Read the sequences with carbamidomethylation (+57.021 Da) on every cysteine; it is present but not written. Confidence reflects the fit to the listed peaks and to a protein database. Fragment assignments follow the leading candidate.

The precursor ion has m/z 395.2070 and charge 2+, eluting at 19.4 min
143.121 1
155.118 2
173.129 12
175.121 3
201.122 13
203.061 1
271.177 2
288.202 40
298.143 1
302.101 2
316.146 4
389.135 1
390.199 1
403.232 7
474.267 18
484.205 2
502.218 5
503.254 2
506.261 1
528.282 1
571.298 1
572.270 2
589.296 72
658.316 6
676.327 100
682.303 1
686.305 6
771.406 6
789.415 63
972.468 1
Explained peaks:
175.12 → y1 +R
288.20 → y2 +L
403.23 → y3 +D
474.27 → y4 +A
589.30 → y5 +D
676.33 → y6 +S
201.12 → b2 +LS
316.15 → b3 +D
502.22 → b5 +AD
271.18 → y2-NH3
572.27 → y5-NH3
658.32 → y6-H2O
298.14 → b3-H2O
484.21 → b5-H2O
173.13 → a2
789.42 → precursor
302.10 → int(DAD)
389.14 → int(SDAD)
Top hit: LSDADLR
ID confidence: 0.99
Also possible: n/a
Mods: none
Chemical formula: C32H56N10O13
Theoretical neutral mass: 788.4028 Da
Precursor error: -4.3 ppm
Explained intensity: 93%
Neutral mass: 788.399 Da
Order taken from the database: none

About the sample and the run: Protease used: trypsin.